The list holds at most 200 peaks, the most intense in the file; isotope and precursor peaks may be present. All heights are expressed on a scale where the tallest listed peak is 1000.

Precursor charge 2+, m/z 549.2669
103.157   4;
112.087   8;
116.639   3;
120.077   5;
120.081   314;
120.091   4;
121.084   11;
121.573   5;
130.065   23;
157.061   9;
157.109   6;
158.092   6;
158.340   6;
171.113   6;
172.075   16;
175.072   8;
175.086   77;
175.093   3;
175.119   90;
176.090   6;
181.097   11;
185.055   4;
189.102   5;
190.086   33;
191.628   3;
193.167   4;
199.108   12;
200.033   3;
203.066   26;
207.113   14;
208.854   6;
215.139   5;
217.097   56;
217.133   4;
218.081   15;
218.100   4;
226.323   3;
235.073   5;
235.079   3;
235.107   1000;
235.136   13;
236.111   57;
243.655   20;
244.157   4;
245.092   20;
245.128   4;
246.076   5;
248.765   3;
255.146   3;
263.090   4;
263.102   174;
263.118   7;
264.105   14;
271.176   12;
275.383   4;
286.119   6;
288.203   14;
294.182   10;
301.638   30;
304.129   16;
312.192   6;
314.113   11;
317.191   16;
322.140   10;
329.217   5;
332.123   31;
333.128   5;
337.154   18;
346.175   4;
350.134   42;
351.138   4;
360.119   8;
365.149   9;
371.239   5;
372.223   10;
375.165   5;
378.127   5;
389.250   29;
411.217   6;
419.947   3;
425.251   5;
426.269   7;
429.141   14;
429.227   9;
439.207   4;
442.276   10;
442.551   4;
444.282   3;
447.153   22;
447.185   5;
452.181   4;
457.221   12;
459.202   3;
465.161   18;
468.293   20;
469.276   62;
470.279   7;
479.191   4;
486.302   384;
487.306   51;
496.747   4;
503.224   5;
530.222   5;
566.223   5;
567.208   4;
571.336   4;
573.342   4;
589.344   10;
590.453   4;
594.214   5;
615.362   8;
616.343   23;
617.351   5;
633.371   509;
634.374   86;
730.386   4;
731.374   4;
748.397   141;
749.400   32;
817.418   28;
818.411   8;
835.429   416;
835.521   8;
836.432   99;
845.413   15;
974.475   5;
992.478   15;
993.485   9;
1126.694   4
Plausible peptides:
1. DFSDFPTLR, 99%
Calculated monoisotopic mass: 1096.5189 Da
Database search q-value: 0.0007
Neutral mass: 1096.519 Da
Order not shown by the fragments: D1-F2
Assignments:
| m/z | ion |
|---|---|
| 112.087 | imm. R-17 |
| 120.081 | imm. F |
| 121.084 | imm. F isotope |
| 157.109 | y(1)-18 |
| 158.092 | y(1)-17 |
| 171.113 | PT-28 internal |
| 175.072 | SD-28 internal |
| 175.119 | y(1) |
| 181.097 | PT-18 internal |
| 185.055 | SD-18 internal |
| 199.108 | PT internal |
| 203.066 | SD internal |
| 215.139 | TL internal |
| 217.133 | FP-28 internal |
| 235.107 | a(2) |
| 236.111 | a(2) isotope |
| 243.655 | y(4)^2+ |
| 244.157 | y(4)^2+ isotope |
| 245.092 | b(2)-18 |
| 245.128 | FP internal |
| 263.102 | b(2) |
| 264.105 | b(2) isotope |
| 271.176 | y(2)-17 |
| 288.203 | y(2) |
| 294.182 | PTL-18 internal |
| 312.192 | PTL internal |
| 317.191 | y(5)^2+ |
| 322.140 | a(3) |
| 332.123 | b(3)-18 |
| 333.128 | b(3)-18 isotope |
| 346.175 | FPT internal |
| 350.134 | b(3) |
| 351.138 | b(3) isotope |
| 371.239 | y(3)-18 |
| 372.223 | y(3)-17 |
| 389.250 | y(3) |
| 447.153 | b(4)-18 |
| 447.185 | SDFP internal |
| 465.161 | b(4) |
| 468.293 | y(4)-18 |
| 469.276 | y(4)-17 |
| 470.279 | y(4)-17 isotope |
| 486.302 | y(4) |
| 487.306 | y(4) isotope |
| 594.214 | b(5)-18 |
| 615.362 | y(5)-18 |
| 616.343 | y(5)-17 |
| 617.351 | y(5)-17 isotope |
| 633.371 | y(5) |
| 634.374 | y(5) isotope |
| 730.386 | y(6)-18 |
| 731.374 | y(6)-17 |
| 748.397 | y(6) |
| 749.400 | y(6) isotope |
| 817.418 | y(7)-18 |
| 835.429 | y(7) |
| 836.432 | y(7) isotope |

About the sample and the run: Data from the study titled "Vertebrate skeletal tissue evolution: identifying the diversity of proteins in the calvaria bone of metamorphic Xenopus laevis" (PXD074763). The specimen is from Xenopus laevis. The proteins had been digested by trypsin. The fragmentation method was HCD, and the measurements were made on Q Exactive HF-X.